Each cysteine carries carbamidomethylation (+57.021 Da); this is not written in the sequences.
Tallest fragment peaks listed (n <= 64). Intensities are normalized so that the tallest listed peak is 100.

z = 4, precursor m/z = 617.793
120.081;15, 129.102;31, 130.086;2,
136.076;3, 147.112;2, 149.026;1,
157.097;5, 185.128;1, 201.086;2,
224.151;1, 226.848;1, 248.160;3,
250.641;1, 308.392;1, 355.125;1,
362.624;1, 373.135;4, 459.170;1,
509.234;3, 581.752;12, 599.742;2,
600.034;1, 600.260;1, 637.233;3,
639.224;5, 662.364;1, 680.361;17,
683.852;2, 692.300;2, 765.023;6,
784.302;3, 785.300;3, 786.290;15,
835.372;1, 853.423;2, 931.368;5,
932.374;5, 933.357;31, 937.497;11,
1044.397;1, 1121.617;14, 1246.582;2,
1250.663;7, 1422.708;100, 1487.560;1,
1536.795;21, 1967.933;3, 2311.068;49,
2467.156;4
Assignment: GVDDLDFFIGDEAIEKPTYATK plus an aluminium ion in place of three protons (+23.958 Da), site not determined - 90%
Protein: Actin-related protein 3 (ACTR3, P61158)
Fragment annotation: 120.081 F immonium, 129.102 a2, 130.086 y1-NH3, 136.076 Y immonium, 147.112 y1, 157.097 b2, 185.128 int(AI), 201.086 int(EA), 248.160 y2, 373.135 int(GDEA), 639.224 b6, 680.361 y6, 786.290 b7, 933.357 b8, 937.497 y8, 1121.617 y10, 1250.663 y11, 1422.708 y13

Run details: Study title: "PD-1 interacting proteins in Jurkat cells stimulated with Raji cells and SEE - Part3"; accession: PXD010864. Species: Homo sapiens. Affinity purification-mass spectrometry of Twin-Strep-tagged PD-1 expressed in Jurkat T cells to define the PD-1 interactome after contact with Raji B cells, with or without PD-L1 and the superantigen SEE. Cells were lysed before or 2 and 5 min after contact, with untagged PD-1 Jurkat cells as specificity controls, in three biological replicates. The runs here are peak lists from data-dependent runs used for spectral library building. Sample details: strain: Jurkat T cells with Raji B cells; material: cell lysate; extract: Strep-Tactin affinity purification of PD-1 complexes. Proteins were digested with trypsin. The measurements were made on Orbitrap Fusion Lumos. Fragment m/z values are singly charged equivalents where a charge could be assigned, and as recorded otherwise.